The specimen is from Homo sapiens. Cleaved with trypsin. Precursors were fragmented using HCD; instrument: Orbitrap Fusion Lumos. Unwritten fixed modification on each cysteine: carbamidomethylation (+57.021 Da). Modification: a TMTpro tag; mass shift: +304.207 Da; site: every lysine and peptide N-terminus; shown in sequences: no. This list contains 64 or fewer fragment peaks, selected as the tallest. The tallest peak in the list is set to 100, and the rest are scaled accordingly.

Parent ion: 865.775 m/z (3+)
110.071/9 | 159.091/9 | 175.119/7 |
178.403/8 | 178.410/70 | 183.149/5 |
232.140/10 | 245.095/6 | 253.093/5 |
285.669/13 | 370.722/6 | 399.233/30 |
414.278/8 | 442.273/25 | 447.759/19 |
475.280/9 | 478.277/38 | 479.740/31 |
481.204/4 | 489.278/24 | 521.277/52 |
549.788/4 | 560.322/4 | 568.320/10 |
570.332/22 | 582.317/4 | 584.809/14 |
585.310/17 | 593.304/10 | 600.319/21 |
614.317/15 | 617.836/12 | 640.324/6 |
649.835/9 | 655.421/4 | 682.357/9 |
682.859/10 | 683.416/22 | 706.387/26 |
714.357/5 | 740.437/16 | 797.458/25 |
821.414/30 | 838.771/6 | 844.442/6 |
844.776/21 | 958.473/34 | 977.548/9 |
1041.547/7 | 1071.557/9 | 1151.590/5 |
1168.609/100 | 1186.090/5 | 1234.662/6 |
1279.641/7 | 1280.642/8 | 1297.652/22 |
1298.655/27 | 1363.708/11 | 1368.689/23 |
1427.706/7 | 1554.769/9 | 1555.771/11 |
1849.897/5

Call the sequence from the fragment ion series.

The 3+ precursor ion, m/z 865.775, has neutral mass 2594.303 Da.

y fragments, read from the C-terminus, starting with one water and one proton (19.018):
y1 175.119: +156.101 = R
y2 232.140: +57.021 = G
y4 478.277: +246.137 = maybe F + V; order not shown
y5 593.304: +115.027 = D
y6 706.387: +113.083 = L/I
y7 821.414: +115.027 = D
y8 958.473: +137.059 = H
y9 1071.557: +113.084 = L/I
y10 1168.609: +97.052 = P
y11 1297.652: +129.043 = E
y12 1368.689: +71.037 = A
y13 1554.769: +186.080 = W
Delta (MH+ - last y): 1040.54 = an open gap

b series, read from the N-terminus, starting from a proton (1.007):
b1 442.273: +441.266 = H with the terminal +304.21
b2 570.332: +128.059 = Q
b3 683.416: +113.084 = L/I
b4 740.437: +57.021 = G
b5 797.458: +57.021 = G
b7 1041.547: +244.089 = maybe D + E, or M(+15.99) + P; order not shown
b9 1298.655: +257.108 = maybe A + W, or E + Q; order not shown
b10 1427.706: +129.051 = E

So far the sequence reads HQLGG[gap 244.089]WAEPLHDLD[gap 246.137]GR, with masses in place of the unread parts. I and L are not distinguished.

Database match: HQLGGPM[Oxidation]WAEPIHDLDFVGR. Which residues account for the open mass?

PM[Oxidation] accounts for the 244.089 gap (calc. 244.088).
FV accounts for the 246.137 gap (calc. 246.137).
Whole peptide: calculated 2594.302 Da, measured 2594.303.

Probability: 99%
Peak assignments: 175.119 -> y1 +R, 232.140 -> y2 +G, 478.277 -> y4 +FV, 593.304 -> y5 +D, 706.387 -> y6 +L, 821.414 -> y7 +D, 958.473 -> y8 +H, 479.740 -> y8^2+, 1071.557 -> y9 +I, 1168.609 -> y10 +P, 584.809 -> y10^2+, 1297.652 -> y11 +E, 1368.689 -> y12 +A, 1554.769 -> y13 +W, 442.273 -> b1 +H, 570.332 -> b2 +Q, 285.669 -> b2^2+, 683.416 -> b3 +L, 740.437 -> b4 +G, 370.722 -> b4^2+, 797.458 -> b5 +G, 399.233 -> b5^2+, 447.759 -> b6^2+ +P, 1041.547 -> b7 +M[Oxidation], 521.277 -> b7^2+, 614.317 -> b8^2+ +W, 1298.655 -> b9 +A, 649.835 -> b9^2+, 1427.706 -> b10 +E, 714.357 -> b10^2+, 1151.590 -> y10-17, 1279.641 -> y11-18, 640.324 -> y11-18^2+, 977.548 -> b7-64, 1234.662 -> b9-64, 1280.642 -> b9-18, 1363.708 -> b10-64, 414.278 -> a1, 655.421 -> a3, 844.442 -> precursor-64^3+, 245.095 -> internal PM[Oxidation], 253.093 -> internal HD, 481.204 -> internal HDLD, 110.071 -> imm. H, 159.091 -> imm. W, 585.310 -> y10^2+ M+1, 1555.771 -> y13 M+1